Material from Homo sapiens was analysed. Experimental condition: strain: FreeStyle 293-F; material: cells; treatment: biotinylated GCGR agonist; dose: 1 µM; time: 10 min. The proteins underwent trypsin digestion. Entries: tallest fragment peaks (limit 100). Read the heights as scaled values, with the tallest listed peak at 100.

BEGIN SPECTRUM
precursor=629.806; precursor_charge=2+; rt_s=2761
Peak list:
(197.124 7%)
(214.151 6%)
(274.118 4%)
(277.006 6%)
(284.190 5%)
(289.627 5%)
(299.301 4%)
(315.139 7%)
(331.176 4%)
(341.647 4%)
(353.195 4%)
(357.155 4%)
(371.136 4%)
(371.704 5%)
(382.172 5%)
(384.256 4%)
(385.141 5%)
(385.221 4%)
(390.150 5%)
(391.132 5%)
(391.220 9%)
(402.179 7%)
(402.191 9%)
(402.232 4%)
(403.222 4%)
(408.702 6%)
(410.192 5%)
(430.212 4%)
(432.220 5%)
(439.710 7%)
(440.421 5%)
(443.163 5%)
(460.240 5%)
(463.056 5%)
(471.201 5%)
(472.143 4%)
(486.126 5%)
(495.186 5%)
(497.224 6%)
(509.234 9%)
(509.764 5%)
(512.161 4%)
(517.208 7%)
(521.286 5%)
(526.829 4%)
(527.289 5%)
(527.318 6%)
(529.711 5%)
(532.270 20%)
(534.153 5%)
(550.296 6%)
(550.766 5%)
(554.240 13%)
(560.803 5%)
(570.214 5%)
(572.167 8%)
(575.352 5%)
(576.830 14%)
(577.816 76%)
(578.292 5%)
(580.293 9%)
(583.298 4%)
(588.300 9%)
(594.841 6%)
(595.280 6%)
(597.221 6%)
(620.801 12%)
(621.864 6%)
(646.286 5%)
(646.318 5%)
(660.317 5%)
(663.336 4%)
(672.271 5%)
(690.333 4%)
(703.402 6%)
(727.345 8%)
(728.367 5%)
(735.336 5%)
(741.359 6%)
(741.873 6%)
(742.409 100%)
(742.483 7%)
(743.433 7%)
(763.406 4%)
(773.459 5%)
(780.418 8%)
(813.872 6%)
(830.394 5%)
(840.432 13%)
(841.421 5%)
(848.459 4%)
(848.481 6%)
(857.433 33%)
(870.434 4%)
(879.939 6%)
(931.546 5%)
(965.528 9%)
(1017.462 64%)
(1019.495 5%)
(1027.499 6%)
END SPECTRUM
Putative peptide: [Carbamidomethyl]-ALC[Carbamidomethyl]DPLEEVR
Assignment confidence: 55%
Next best: none in contention
Assigned peaks: a2 214.151, y6++ 371.704, y3-H2O 385.221, b3 402.179, y3 403.222, y8++ 509.234, b4 517.208, y4 532.270, precursor-H2O++ 620.801, b6 727.345, y6 742.409, y7 857.433, y8 1017.462